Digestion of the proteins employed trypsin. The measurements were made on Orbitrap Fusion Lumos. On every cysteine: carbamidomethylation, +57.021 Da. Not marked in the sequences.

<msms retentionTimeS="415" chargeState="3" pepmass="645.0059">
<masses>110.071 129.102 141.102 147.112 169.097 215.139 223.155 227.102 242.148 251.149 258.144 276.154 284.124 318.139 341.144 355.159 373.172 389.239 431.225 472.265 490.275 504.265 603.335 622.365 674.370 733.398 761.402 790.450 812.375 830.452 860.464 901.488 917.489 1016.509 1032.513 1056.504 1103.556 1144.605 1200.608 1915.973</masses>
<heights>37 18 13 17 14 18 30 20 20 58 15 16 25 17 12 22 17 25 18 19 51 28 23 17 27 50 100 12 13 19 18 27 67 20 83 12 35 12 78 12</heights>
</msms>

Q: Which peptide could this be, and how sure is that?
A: {"HLKPEQPADGVSAVDLEK": "very high, 99%"}

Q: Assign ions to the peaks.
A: imm(H) 110.071; y1-H2O 129.102; int PA-CO 141.102; y1 147.112; int PA 169.097; a2 223.155; int PE 227.102; b2 251.149; y2-H2O 258.144; y2 276.154; int PAD 284.124; int PADG 341.144; int PEQ 355.159; int SAVD 373.172; y3 389.239; y4 504.265; y5 603.335; y6 674.370; b6 733.398; y7 761.402; b7 830.452; y8 860.464; b8 901.488; y9 917.489; b9 1016.509; y10 1032.513; b10-NH3 1056.504; y11 1103.556; y12 1200.608

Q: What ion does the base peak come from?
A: m/z 761.402: y7, the last 7 residues (SAVDLEK), charge 1+.